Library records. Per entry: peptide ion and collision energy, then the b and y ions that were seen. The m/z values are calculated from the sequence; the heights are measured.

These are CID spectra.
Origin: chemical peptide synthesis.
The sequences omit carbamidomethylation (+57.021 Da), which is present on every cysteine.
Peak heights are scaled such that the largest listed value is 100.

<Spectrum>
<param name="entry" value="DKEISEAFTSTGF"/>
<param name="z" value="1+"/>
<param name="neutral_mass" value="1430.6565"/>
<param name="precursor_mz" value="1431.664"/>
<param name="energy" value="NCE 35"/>
<mass>411.187 486.256 512.235 573.288 659.304 702.330 730.341 773.368 859.383 920.436 946.415 1021.484 1059.499 1108.516 1188.542 1209.563 1266.585 1316.637</mass>
<height>1 7 6 7 10 24 5 38 6 82 9 99 6 62 2 100 57 72</height>
<annotation>"y4" "b4" "y5" "b5" "y6" "b6" "y7" "b7" "y8" "b8" "y9" "b9" "y10" "b10" "y11" "b11" "b12" "y12"</annotation>
</Spectrum>

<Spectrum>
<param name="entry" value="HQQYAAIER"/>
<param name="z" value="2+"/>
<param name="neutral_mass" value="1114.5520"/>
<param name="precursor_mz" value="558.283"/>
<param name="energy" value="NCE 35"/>
<mass>175.119 266.125 304.162 314.646 350.164 361.695 394.183 406.706 417.246 425.725 471.227 488.283 489.754 559.320 628.284 699.321 722.383 812.405 850.442 941.448 978.500</mass>
<height>5 25 8 1 1 2 3 1 12 1 1 16 13 1 3 5 34 5 100 9 38</height>
<annotation>"y1" "b2" "y2" "b5++" "b6++" "y6++" "b3" "b7++" "y3" "y7++" "b8++" "y4" "y8++" "y5" "b5" "b6" "y6" "b7" "y7" "b8" "y8"</annotation>
</Spectrum>

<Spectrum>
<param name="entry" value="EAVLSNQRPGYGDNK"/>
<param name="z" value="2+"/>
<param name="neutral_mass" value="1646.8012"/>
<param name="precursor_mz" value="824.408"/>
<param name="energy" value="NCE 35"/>
<mass>261.156 300.155 376.183 413.239 433.204 500.271 574.776 596.267 608.309 614.314 618.292 653.289 674.834 724.368 742.373 750.342 751.355 898.474 906.443 995.527 1052.548 1148.544 1215.612 1235.576 1348.660 1387.660 1501.703</mass>
<height>15 12 5 7 7 2 3 15 6 10 8 100 32 32 7 75 40 47 10 3 13 9 7 42 10 38 4</height>
<annotation>"y2" "b3" "y3" "b4" "y4" "b5" "y10++" "y5" "b11++" "b6" "y11++" "y6" "y12++" "y13++" "b7" "y7" "b14++" "b8" "y8" "b9" "b10" "y10" "b11" "y11" "y12" "b13" "b14"</annotation>
</Spectrum>

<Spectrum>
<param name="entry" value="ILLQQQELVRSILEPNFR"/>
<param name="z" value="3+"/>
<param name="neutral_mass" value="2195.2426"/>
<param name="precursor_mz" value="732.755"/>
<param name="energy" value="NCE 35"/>
<mass>227.175 267.145 322.187 331.666 340.259 388.208 436.230 468.318 488.267 533.283 566.317 596.377 611.369 615.851 654.885 662.326 672.393 711.427 724.435 736.915 767.969 775.410 800.944 832.491 853.478 888.494 929.003 938.039 966.562 975.526 985.545 1042.087 1065.630 1221.731 1308.763 1421.848 1663.974</mass>
<height>4 1 1 1 3 1 1 2 1 25 24 3 14 10 39 22 6 27 3 1 15 100 9 14 2 3 39 1 2 5 71 5 7 1 1 1 1</height>
<annotation>"b2" "y4++" "y2" "y5++" "b3" "y6++" "y3" "b4" "y8++" "y4" "y9++" "b5" "b10++" "y10++" "b11++" "y5" "y11++" "b12++" "b6" "y12++" "b13++" "y6" "y13++" "b14++" "b7" "y7" "y15++" "b16++" "b8" "y8" "y16++" "y17++" "b9" "b10" "b11" "b12" "b14"</annotation>
</Spectrum>

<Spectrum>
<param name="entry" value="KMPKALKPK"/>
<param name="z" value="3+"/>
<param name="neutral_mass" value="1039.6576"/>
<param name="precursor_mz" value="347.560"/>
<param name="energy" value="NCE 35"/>
<mass>122.586 147.113 179.101 243.149 243.176 244.166 260.143 278.667 278.694 335.209 357.195 372.261 391.268 399.257 447.783 456.789 485.290 485.345 556.328 556.382 669.412 684.477 781.529</mass>
<height>1 4 1 22 22 14 4 70 70 7 3 12 63 6 33 100 32 32 11 11 2 1 1</height>
<annotation>"y2++" "y1" "b3++" "b4++" "y4++" "y2" "b2" "b5++" "y5++" "b6++" "b3" "y3" "y7++" "b7++" "b8++" "y8++" "b4" "y4" "b5" "y5" "b6" "y6" "y7"</annotation>
</Spectrum>

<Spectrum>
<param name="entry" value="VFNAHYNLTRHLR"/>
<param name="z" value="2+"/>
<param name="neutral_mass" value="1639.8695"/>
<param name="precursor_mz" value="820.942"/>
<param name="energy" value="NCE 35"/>
<mass>247.144 288.203 361.187 398.251 425.262 432.224 455.272 480.240 536.804 569.283 581.363 605.334 608.815 640.852 677.344 682.411 697.874 732.346 733.886 771.408 795.495 846.389 909.538 959.473 1060.521 1072.601 1209.660 1216.622 1280.697 1353.681 1466.765 1541.808</mass>
<height>2 11 19 3 58 13 8 4 7 36 11 35 12 24 42 8 19 50 56 29 18 19 17 25 7 16 9 51 2 17 100 1</height>
<annotation>"b2" "y2" "b3" "y6++" "y3" "b4" "y7++" "b8++" "y8++" "b5" "y4" "y9++" "b10++" "y10++" "b11++" "y5" "y11++" "b6" "b12++" "y12++" "y6" "b7" "y7" "b8" "b9" "y8" "y9" "b10" "y10" "b11" "b12" "y12"</annotation>
</Spectrum>

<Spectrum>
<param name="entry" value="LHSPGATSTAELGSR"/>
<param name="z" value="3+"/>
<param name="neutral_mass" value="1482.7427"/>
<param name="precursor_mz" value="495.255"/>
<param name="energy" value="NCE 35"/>
<mass>175.119 218.121 251.150 262.151 281.153 282.150 316.672 319.172 332.674 338.182 376.190 410.712 426.714 432.257 435.235 461.235 462.233 525.265 526.754 561.299 563.294 583.296 611.807 617.307 632.336 655.323 664.341 733.384 751.373 820.416 852.421 921.464 923.458 1052.501</mass>
<height>3 1 2 19 2 1 5 100 6 1 11 9 12 31 3 4 33 1 26 58 5 77 33 2 28 10 7 10 3 4 3 1 2 2</height>
<annotation>"y1" "b4++" "b2" "y2" "y5++" "b6++" "y6++" "y3" "b7++" "b3" "b8++" "y8++" "b9++" "y4" "b4" "y9++" "b10++" "y11++" "b11++" "y5" "b6" "b12++" "b13++" "y13++" "y6" "b14++" "b7" "y7" "b8" "y8" "b9" "y9" "b10" "b11"</annotation>
</Spectrum>

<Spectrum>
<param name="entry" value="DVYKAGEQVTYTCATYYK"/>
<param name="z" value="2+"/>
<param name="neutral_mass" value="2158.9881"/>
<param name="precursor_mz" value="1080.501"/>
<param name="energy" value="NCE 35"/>
<mass>310.176 378.166 473.239 506.261 546.272 574.287 577.298 627.804 634.320 635.295 645.324 678.328 699.324 758.343 763.362 792.356 805.355 827.875 844.385 891.922 906.403 973.454 990.489 1007.449 1022.988 1069.466 1091.537 1170.514 1254.600 1269.582 1355.648 1397.641 1515.678 1526.683 1583.705 1586.716 1654.742 1687.763 1782.837 1850.827 1945.900</mass>
<height>3 5 13 7 1 12 25 3 6 2 8 3 1 2 21 1 26 4 4 38 62 73 33 5 58 36 7 100 23 51 10 58 5 20 94 9 90 8 4 9 1</height>
<annotation>"y2" "b3" "y3" "b4" "b10++" "y4" "b5" "b11++" "b6" "y10++" "y5" "b12++" "y11++" "b13++" "b7" "y13++" "y6" "y14++" "b15++" "y15++" "y7" "y16++" "b9" "b17++" "y17++" "y8" "b10" "y9" "b11" "y10" "b12" "y11" "b13" "y12" "y13" "b14" "y14" "b15" "y15" "b16" "y16"</annotation>
</Spectrum>

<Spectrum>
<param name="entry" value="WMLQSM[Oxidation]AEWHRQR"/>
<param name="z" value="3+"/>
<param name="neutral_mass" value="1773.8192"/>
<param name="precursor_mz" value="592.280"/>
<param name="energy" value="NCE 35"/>
<mass>175.119 230.143 298.672 303.178 318.127 391.712 431.211 456.233 459.279 491.752 559.270 565.270 596.338 608.786 646.302 658.781 672.815 729.357 782.417 793.337 794.877 800.861 864.374 911.459 982.497 993.417 1179.496 1316.555 1457.707</mass>
<height>1 1 1 1 8 5 2 2 1 7 3 13 1 14 1 1 22 100 1 1 19 1 1 1 1 1 1 1 1</height>
<annotation>"y1" "y3++" "y4++" "y2" "b2" "y5++" "b3" "y6++" "y3" "y7++" "b4" "y8++" "y4" "y9++" "b5" "b10++" "y10++" "y11++" "y5" "b6" "y12++" "b12++" "b7" "y6" "y7" "b8" "b9" "b10" "y11"</annotation>
</Spectrum>

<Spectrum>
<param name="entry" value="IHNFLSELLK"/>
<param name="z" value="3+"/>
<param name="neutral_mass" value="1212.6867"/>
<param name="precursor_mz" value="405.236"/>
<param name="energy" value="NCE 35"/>
<mass>126.079 147.113 183.100 187.144 251.150 251.665 256.634 260.197 295.181 313.176 351.723 356.692 365.193 373.281 421.214 425.258 477.756 482.279 502.324 512.262 534.298 550.809 589.356 625.346 702.440 712.378 841.420 954.504</mass>
<height>1 2 1 1 3 3 2 3 17 60 2 7 1 7 3 1 5 1 9 32 2 1 100 8 1 1 1 1</height>
<annotation>"b2++" "y1" "b3++" "y3++" "b2" "y4++" "b4++" "y2" "y5++" "b5++" "y6++" "b6++" "b3" "y3" "b7++" "y7++" "b8++" "y8++" "y4" "b4" "b9++" "y9++" "y5" "b5" "y6" "b6" "b7" "b8"</annotation>
</Spectrum>

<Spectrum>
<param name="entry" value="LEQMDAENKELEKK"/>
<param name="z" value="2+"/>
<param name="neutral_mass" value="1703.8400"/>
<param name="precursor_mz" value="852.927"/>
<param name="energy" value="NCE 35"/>
<mass>275.208 371.193 404.250 502.233 517.334 530.242 602.314 617.260 646.377 667.835 688.297 731.864 774.472 779.875 796.385 817.340 888.515 931.383 1017.557 1059.478 1088.595 1188.520 1203.622 1301.604 1334.662 1430.647 1462.721 1558.742</mass>
<height>12 39 13 9 34 12 5 37 14 24 7 66 14 4 10 39 30 16 37 9 68 38 41 23 33 100 8 22</height>
<annotation>"y2" "b3" "y3" "b4" "y4" "b9++" "y10++" "b5" "y5" "y11++" "b6" "y12++" "y6" "b13++" "y13++" "b7" "y7" "b8" "y8" "b9" "y9" "b10" "y10" "b11" "y11" "b12" "y12" "b13"</annotation>
</Spectrum>

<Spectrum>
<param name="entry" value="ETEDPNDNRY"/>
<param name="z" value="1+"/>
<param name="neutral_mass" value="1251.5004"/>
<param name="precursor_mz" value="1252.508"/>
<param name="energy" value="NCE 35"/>
<mass>452.225 567.252 572.220 681.295 778.348 801.290 893.375 1022.417 1071.434 1123.465</mass>
<height>16 1 1 1 100 1 3 1 2 3</height>
<annotation>"y3" "y4" "b5" "y5" "y6" "b7" "y7" "y8" "b9" "y9"</annotation>
</Spectrum>

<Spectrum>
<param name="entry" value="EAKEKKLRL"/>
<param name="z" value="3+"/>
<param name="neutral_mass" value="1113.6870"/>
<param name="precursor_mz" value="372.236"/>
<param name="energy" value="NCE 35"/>
<mass>132.102 201.087 201.147 265.195 288.203 293.663 329.182 329.242 357.711 393.763 401.287 414.253 457.811 458.225 492.303 493.329 529.382 586.320 657.477 786.520</mass>
<height>1 1 1 11 1 24 100 100 7 1 5 1 12 12 13 3 4 1 1 1</height>
<annotation>"y1" "b2" "y3++" "y4++" "y2" "b5++" "b3" "y5++" "b6++" "y6++" "y3" "b7++" "y7++" "b4" "b8++" "y8++" "y4" "b5" "y5" "y6"</annotation>
</Spectrum>